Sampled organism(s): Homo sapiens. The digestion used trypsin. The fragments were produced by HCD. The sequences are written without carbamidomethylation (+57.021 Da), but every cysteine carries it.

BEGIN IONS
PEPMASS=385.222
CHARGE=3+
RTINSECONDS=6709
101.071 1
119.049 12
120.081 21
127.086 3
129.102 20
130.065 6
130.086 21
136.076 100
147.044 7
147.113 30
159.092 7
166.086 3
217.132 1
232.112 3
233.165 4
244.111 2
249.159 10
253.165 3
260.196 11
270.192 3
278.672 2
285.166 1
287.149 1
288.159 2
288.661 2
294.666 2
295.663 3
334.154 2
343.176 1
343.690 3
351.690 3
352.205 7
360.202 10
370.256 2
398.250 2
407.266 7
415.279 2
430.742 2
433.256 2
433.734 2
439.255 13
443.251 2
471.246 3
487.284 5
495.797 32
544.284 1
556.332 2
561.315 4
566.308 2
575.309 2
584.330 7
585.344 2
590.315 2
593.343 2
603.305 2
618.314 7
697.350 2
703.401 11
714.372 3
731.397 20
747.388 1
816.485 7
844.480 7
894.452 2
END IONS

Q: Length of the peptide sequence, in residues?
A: The peptide has 8 residues.

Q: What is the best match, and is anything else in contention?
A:
  YLRQWFIK - very strong, 99%

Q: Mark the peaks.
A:
mz,ion
101.07,imm Q
120.08,imm F
129.10,y1-H2O+
130.09,y1-NH3+
136.08,imm Y
147.11,y1+
159.09,imm W
217.13,b3++
249.16,a2+
260.20,y2+
270.19,int LR
285.17,int RQ
288.66,y4-NH3++
334.15,int WF
398.25,int LRQ
407.27,y3+
430.74,y6-NH3++
433.26,b3+
439.26,y6++
471.25,int RQW
487.28,y7-NH3++
495.80,y7++
544.28,b4-NH3+
561.32,b4+
584.33,int LRQW
593.34,y4+
618.31,int RQWF
747.39,b5+

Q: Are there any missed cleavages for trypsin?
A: The number of missed sites is 1: after R3.